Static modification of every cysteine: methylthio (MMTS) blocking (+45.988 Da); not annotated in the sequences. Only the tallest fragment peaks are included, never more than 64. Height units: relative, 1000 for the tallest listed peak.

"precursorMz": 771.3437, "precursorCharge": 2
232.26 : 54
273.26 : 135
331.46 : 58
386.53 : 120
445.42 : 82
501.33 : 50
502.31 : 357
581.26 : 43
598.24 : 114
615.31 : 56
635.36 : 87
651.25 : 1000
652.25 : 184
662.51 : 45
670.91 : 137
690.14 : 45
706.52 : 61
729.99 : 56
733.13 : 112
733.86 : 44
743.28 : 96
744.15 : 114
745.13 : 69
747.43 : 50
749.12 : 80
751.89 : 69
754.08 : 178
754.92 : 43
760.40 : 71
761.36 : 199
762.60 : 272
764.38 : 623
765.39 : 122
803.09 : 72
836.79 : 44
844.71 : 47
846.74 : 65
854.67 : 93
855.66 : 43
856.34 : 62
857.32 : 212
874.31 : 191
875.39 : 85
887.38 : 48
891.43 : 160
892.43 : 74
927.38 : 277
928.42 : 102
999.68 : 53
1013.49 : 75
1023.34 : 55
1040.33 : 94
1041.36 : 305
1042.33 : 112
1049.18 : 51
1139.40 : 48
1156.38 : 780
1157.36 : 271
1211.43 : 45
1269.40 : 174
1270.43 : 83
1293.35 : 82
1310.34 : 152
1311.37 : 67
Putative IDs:
1. SNAIDNYICGNVGR: 0.99
Mods: only the fixed ones
Elemental formula: C62H100N20O22S2
Mass error: -2.2 ppm
Matched intensity: 75%
Source protein: Bifunctional purine biosynthesis protein ATIC (BEMITA_LOCUS14135, A0A9P0APQ9)
Location: 489-502
Organism: Bemisia tabaci
Neutral mass: 1540.673 Da
Residues whose order the peaks leave open: S1-N2, G13-R14
Ions assigned:
mz,ion
651.25,y6
1156.38,y10
764.38,y7
502.31,y5
1041.36,y9
927.38,y8
762.60,prec-H2O++
1157.36,y10 iso1
761.36,b7-NH3
874.31,b8-NH3
652.25,y6 iso1
1269.40,y11
891.43,b8
1310.34,b12
670.91,y12++
273.26,b3
765.39,y7 iso1
598.24,b6-NH3
1042.33,y9 iso1
928.42,y8 iso1
1040.33,b9
635.36,y11++
875.39,b8-NH3 iso1
1270.43,y11 iso1
445.42,y4
892.43,b8 iso1
760.40,b7-H2O
1311.37,b12 iso1
615.31,b6
232.26,y2
747.43,y7-NH3
501.33,b5
1139.40,y10-NH3
1211.43,b11

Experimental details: The sample was obtained from Bemisia tabaci. Recorded for this sample: material: whole adult insects; medium: cotton seedlings. The peptides result from digestion with trypsin. Instrument | LTQ Orbitrap Velos. Fragments were measured at unit resolution, so match them within 0.5 m/z.